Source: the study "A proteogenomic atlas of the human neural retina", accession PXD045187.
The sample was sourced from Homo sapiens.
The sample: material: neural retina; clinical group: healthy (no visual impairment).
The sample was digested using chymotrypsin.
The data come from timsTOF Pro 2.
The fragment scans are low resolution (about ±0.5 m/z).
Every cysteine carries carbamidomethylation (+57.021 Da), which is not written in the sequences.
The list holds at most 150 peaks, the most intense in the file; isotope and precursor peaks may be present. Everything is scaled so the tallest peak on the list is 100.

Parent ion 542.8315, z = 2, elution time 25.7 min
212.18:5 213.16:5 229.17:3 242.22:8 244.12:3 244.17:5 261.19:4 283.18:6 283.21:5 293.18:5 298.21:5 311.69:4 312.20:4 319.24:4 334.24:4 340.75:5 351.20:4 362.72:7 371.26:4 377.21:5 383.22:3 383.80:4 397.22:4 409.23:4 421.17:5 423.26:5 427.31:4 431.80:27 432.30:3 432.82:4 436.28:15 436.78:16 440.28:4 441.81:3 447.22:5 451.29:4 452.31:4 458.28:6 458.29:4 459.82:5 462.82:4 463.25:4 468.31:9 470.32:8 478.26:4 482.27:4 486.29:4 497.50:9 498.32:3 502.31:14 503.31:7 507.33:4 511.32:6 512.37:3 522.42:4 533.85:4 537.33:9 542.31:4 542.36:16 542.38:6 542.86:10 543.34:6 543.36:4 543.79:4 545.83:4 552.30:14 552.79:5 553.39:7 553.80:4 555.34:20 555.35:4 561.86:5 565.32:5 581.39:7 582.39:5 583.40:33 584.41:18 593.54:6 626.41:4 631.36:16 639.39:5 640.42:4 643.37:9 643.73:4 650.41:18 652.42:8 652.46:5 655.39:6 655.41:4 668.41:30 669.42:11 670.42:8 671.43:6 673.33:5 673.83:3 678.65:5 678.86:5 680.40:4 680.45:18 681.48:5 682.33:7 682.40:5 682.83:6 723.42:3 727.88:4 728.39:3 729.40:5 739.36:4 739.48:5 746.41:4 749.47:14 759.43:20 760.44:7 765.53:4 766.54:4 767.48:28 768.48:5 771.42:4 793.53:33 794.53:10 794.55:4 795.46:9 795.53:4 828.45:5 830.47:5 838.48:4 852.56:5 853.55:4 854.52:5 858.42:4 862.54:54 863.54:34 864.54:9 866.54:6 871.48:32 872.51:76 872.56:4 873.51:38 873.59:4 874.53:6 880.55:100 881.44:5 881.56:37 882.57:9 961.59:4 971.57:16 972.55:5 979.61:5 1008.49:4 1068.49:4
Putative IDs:
1) IVLKEPISVS (confidence 0.99)
PTMs: none
Formula: C50H89N11O15
Calculated mass: 1083.6540 Da
Matched intensity: 37%
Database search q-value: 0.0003
Neutral mass: 1083.648 Da
Order not fixed by the main ion series: none
Fragment matches: 502.31 -> y5, 631.36 -> y6, 759.43 -> y7, 872.51 -> y8, 436.78 -> y8^2, 971.57 -> y9, 583.40 -> b5, 680.45 -> b6, 793.53 -> b7, 880.55 -> b8, 979.61 -> b9, 854.52 -> y8-H2O, 436.28 -> b4-H2O, 862.54 -> b8-H2O, 961.59 -> b9-H2O, 652.42 -> a6, 681.48 -> b6 13C, 760.44 -> y7 13C, 794.53 -> b7 13C, 863.54 -> b8-H2O 13C, 881.44 -> b8 13C, 972.55 -> y9 13C